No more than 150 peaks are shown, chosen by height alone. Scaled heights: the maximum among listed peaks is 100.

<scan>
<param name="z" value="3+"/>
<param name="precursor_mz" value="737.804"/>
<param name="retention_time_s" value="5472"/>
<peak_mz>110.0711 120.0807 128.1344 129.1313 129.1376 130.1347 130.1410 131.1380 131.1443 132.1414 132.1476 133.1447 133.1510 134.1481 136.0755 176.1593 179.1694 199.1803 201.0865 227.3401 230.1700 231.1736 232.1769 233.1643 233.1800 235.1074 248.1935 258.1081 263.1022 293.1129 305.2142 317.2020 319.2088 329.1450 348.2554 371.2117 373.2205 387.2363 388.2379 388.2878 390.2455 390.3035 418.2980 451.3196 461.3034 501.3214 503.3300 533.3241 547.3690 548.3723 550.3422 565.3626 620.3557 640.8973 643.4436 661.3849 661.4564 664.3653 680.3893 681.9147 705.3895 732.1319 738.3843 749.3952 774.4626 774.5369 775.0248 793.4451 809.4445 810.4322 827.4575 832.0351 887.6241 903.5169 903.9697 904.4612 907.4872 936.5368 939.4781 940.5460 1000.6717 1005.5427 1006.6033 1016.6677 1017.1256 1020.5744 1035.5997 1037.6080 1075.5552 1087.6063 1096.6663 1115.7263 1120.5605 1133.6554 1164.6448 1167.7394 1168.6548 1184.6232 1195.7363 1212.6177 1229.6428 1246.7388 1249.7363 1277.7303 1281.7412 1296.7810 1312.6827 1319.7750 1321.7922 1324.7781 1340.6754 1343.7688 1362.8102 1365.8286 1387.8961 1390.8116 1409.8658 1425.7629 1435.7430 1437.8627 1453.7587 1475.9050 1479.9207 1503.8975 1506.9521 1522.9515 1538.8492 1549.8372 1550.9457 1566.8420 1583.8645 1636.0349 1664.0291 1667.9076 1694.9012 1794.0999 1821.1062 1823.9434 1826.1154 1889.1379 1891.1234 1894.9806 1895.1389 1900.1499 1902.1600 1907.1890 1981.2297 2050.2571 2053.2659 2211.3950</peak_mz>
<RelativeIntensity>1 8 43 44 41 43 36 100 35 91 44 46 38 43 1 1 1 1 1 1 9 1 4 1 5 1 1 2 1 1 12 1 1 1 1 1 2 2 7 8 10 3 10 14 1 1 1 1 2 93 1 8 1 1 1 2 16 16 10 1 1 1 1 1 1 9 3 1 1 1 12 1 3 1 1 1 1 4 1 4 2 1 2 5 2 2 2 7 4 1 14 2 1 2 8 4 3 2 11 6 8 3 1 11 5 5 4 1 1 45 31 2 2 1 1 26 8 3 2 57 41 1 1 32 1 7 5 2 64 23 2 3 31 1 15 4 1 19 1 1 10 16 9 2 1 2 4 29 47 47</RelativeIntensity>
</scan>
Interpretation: (tmtpro)-LMDK(tmtpro)VELLLPK(tmtpro), probability 99%
Mods: a TMTpro tag on the N-terminus, a TMTpro tag on K4 and a TMTpro tag on K11 | Bond coverage: 10 of 10 | Measured neutral mass: 2210.390 Da | Residues the ladder does not order: none
Peak annotations:
451.3196 y1
548.3723 y2
661.4564 y3
774.5369 y4
887.6241 y5
1016.6677 y6
1115.7263 y7
832.0351 y9++
1794.0999 y10
418.2980 b1
664.3653 b3
1096.6663 b4
1195.7363 b5
1324.7781 b6
1437.8627 b7
1550.9457 b8
1664.0291 b9
643.4436 y3-H2O
390.3035 a1
1167.7394 a5
1296.7810 a6
1409.8658 a7
1522.9515 a8
1636.0349 a9
732.1319 p-NH3+++
2211.3950 p
305.2142 intact tag
128.1344 tag reporter
129.1313 tag reporter
129.1376 tag reporter
130.1347 tag reporter
130.1410 tag reporter
131.1380 tag reporter
131.1443 tag reporter
132.1414 tag reporter
132.1476 tag reporter
133.1447 tag reporter
133.1510 tag reporter
134.1481 tag reporter

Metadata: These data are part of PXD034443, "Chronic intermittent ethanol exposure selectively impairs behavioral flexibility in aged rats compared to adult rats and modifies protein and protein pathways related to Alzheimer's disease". Species sampled: Rattus norvegicus. Conditions of this sample: material: hippocampus; time: aged (70 weeks old at start); tmt mix: ethanol gavage and water gavage rats; fraction: 21. The proteins underwent trypsin digestion. Acquisition instrument: Q Exactive HF.